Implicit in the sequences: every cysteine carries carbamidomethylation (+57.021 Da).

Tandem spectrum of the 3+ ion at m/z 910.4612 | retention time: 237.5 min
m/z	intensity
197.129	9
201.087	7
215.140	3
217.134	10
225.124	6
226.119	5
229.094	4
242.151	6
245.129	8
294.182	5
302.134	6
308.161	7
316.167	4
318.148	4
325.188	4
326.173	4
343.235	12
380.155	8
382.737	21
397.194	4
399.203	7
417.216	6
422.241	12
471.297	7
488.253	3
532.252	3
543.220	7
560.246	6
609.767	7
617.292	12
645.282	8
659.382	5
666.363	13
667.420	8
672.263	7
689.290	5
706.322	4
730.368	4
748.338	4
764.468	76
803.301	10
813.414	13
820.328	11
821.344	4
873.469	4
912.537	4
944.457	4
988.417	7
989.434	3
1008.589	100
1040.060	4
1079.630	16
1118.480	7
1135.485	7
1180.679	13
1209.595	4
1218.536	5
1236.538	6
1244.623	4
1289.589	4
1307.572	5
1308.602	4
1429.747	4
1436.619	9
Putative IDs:
  NGGPAYEMPAFTAELTAPFPPVGAPVK - 0.99
Formula: C127H189N29O36S; Theoretical neutral mass: 2728.3571 Da; Error: +1.7 ppm; Organism: Homo sapiens; Precursor neutral mass: 2728.362 Da
Peaks accounted for: y10 (1008.589), y8 (764.468), y8 2+ (382.737), y11 (1079.630), y12 (1180.679), int. PAFTAE (617.292), y3 (343.235), int. PPVGA (422.241), b8 (820.328), b8-NH3 (803.301), int. PF-CO (217.134), b14 (1436.619), int. PV (197.129), b5-NH3 (380.155), int. PF (245.129), y7 (667.420), b11 (1135.485), int. AE (201.087), b10 (988.417), y5 (471.297), b7-NH3 (672.263), b6-NH3 (543.220), b12 (1236.538), b6 (560.246), int. TAE (302.134), int. PAFT (417.216), b12-H2O (1218.536), int. PPV (294.182), b13 (1307.572), b7 (689.290), int. GPA (226.119), b3 (229.094), int. PVGA (325.188), int. PAF (316.167), a6 (532.252), int. LT (215.140), int. PAFTA (488.253)

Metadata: organism=Homo sapiens. Sample details: material: high-grade serous ovarian tumour tissue; clinical group: high-grade serous ovarian cancer. The peptides result from digestion with trypsin. Precursor fragmentation: HCD.